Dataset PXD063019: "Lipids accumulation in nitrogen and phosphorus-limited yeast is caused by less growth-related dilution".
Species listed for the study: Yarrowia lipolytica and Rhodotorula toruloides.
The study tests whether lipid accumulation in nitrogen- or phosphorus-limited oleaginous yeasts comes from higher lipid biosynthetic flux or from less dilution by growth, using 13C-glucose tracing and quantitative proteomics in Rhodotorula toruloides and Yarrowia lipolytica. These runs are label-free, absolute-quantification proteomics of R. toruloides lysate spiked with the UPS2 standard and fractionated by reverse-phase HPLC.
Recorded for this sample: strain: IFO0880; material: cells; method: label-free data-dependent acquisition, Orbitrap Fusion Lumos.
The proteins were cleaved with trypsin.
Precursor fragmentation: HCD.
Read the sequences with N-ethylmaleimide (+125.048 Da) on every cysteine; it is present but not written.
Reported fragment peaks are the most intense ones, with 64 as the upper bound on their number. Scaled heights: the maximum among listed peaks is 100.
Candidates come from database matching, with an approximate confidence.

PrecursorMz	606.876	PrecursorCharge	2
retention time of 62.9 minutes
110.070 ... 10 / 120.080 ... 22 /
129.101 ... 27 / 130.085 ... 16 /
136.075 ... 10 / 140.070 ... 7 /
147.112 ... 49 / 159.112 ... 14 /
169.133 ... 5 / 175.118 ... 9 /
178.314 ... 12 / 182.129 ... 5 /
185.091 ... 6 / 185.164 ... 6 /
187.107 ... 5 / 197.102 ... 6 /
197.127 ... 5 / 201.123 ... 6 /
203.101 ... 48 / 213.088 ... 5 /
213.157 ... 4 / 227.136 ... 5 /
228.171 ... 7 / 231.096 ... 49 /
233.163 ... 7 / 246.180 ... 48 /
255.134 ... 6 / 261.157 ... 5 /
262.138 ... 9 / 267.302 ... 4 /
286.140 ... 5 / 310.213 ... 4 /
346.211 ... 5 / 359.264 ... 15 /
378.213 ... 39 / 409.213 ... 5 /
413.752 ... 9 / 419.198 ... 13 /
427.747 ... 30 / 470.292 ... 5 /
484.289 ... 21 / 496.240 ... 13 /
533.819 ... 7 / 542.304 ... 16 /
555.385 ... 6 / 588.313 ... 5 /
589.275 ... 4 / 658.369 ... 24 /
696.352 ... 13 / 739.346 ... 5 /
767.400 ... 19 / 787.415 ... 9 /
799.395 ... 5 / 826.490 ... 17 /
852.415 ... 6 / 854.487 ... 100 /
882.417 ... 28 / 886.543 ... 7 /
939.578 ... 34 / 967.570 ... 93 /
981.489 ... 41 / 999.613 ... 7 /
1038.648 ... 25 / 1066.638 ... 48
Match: GRLPSFPVIVK
How sure: 99%
Also possible: n/a
Mods: none; Matched intensity: 62%; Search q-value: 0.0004; Measured neutral mass: 1211.737 Da
Explained peaks: 147.11 y1+, 246.18 y2+, 359.26 y3+, 555.39 y5+, 886.54 y8+, 999.61 y9+, 658.37 b6+, 378.21 b7++, 854.49 b8+, 427.75 b8++, 967.57 b9+, 484.29 b9++, 1066.64 b10+, 533.82 b10++, 129.10 y1-H2O+, 130.09 y1-NH3+, 228.17 y2-H2O+, 197.10 b2-NH3+, 826.49 a8+, 939.58 a9+, 1038.65 a10+, 169.13 int PV-CO, 185.09 int PS, 185.16 int VI-CO, 197.13 int PV, 213.16 int VI, 310.21 int PVI, 120.08 imm F